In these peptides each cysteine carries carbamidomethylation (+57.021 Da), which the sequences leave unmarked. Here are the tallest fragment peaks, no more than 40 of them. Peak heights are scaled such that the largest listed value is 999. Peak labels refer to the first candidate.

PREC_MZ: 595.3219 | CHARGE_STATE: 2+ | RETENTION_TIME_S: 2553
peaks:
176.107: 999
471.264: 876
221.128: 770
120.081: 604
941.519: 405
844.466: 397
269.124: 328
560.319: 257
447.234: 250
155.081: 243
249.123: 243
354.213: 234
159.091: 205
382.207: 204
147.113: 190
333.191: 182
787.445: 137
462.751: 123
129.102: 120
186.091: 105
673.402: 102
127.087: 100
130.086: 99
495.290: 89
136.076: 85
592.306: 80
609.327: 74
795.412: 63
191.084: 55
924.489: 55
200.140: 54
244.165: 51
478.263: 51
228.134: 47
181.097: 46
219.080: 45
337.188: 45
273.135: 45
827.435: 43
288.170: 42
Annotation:
147.113  y(1)
333.191  y(2)
447.234  y(3)
560.319  y(4)
673.402  y(5)
787.445  y(6)
844.466  y(7)
941.519  y(8)
471.264  y(8)^2
249.123  b(2)
129.102  y(1)-18
130.086  y(1)-17
827.435  y(7)-17
924.489  y(8)-17
462.751  y(8)-17^2
221.128  a(2)
127.087  int PG-28
155.081  int PG
200.140  int NI-28
228.134  int NI
269.124  int PGN
382.207  int PGNI
495.290  int PGNIL
120.081  imm F
159.091  imm W
Possible sequences:
1) FTPGNILNWK (0.99)
Modifications: none | Chemical formula: C57H84N14O14 | Theoretical neutral mass: 1188.6291 Da | Error: +0.1 ppm | Cleavages seen: 8 of 9 | Measured neutral mass: 1188.629 Da | Order taken from the database: F1-T2

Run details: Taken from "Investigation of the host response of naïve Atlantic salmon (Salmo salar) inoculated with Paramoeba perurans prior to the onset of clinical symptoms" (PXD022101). Organism(s): Salmo salar. Experimental condition: material: blood serum. The digesting enzyme was trypsin. MS/MS on Q Exactive, fragmentation by HCD.